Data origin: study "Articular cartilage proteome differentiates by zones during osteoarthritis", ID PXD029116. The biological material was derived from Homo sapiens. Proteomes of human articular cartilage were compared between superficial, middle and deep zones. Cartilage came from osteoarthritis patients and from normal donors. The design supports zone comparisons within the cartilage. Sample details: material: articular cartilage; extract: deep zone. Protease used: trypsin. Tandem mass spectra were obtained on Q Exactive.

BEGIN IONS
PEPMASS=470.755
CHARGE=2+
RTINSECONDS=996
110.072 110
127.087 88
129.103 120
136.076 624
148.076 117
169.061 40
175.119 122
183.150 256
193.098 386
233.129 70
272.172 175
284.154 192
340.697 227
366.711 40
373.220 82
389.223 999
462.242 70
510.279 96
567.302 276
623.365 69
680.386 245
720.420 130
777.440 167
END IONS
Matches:
1) YPIH(cam)TPR - 90%
Modified residues: carbamidomethylation on H4; Formula: C43H65N13O11; Calculated mass: 939.4927 Da; Backbone bonds with an ion: 6 of 6; Source protein: Aggrecan core protein (ACAN, P16112); Observed mass: 939.495 Da; Residues whose order the peaks leave open: none
Assignments:
y(1)	175.119
y(2)	272.172
y(3)	373.220
y(4)	567.302
y(4)^2+	284.154
y(5)	680.386
y(5)^2+	340.697
y(6)	777.440
y(6)^2+	389.223
a(2)	233.129
prec-17^2+	462.242
H immonium	110.072
Y immonium	136.076